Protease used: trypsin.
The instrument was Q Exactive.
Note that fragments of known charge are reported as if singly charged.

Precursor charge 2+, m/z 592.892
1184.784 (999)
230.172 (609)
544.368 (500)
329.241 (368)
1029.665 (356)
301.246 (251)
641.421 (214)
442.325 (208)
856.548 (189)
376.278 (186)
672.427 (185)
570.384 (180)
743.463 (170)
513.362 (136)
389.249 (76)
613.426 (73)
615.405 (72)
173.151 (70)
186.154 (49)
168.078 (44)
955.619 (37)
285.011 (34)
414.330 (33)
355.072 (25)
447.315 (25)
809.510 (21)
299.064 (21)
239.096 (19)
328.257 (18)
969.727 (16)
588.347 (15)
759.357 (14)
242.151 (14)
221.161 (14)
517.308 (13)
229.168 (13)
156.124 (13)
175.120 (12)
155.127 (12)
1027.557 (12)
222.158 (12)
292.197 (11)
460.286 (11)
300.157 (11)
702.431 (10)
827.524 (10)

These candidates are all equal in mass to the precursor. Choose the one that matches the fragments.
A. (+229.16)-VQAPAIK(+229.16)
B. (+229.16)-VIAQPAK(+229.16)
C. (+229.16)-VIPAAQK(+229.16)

Best fit: B
Tally of matched b and y ions: 4 for A, 11 for B and 6 for C.

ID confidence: near certain
Peak identities:
376.278 → y1 +K(+229.16)
447.315 → y2 +A
544.368 → y3 +P
672.427 → y4 +Q
743.463 → y5 +A
856.548 → y6 +I
329.241 → b1 +(+229.16)-V
442.325 → b2 +I
513.362 → b3 +A
641.421 → b4 +Q
809.510 → b6 +PA
301.246 → a1
414.330 → a2
613.426 → a4
1184.784 → p
230.172 → intact tag